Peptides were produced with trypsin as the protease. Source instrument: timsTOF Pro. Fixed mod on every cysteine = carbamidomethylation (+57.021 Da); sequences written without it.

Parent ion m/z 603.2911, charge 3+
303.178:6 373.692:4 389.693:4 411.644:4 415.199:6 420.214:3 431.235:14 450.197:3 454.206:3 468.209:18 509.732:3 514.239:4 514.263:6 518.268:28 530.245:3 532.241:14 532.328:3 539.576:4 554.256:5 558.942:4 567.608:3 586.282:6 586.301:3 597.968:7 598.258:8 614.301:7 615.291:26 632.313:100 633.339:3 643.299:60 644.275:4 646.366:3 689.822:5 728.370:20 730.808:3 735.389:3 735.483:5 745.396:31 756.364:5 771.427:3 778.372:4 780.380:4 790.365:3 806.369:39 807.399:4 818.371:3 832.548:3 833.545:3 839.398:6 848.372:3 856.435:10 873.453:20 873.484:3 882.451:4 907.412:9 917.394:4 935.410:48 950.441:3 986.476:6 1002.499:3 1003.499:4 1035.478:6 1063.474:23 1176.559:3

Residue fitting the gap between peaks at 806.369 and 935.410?
Gap of 129.041 observed, consistent with residue mass 129.043 for glutamate (E).

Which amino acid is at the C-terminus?
Arginine (R).

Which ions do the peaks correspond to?
- 303.18: y2
- 468.21: b7(2+)
- 514.26: b4
- 518.27: y4
- 532.24: b8(2+)
- 614.30: y5-H2O
- 615.29: y5-NH3
- 632.31: y5
- 643.30: b5
- 728.37: y6-NH3
- 745.40: y6
- 778.37: a6
- 806.37: b6
- 856.44: y7-NH3
- 873.45: y7
- 907.41: a7
- 917.39: b7-H2O
- 935.41: b7
- 1002.50: y8
- 1035.48: a8
- 1063.47: b8
- 1176.56: b9

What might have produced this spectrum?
{"DIREEYEQLNNTQR": "99%"}

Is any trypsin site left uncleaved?
The count is 1, after R3.

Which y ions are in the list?
y2, y4, y5, y6, y7 and y8.

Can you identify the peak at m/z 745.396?
m/z 745.396 is due to y6, that is, the last 6 residues (LNNTQR), charge 1+.

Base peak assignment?
Assignment for m/z 632.313: y5, i.e. the last 5 residues (NNTQR), charge 1+.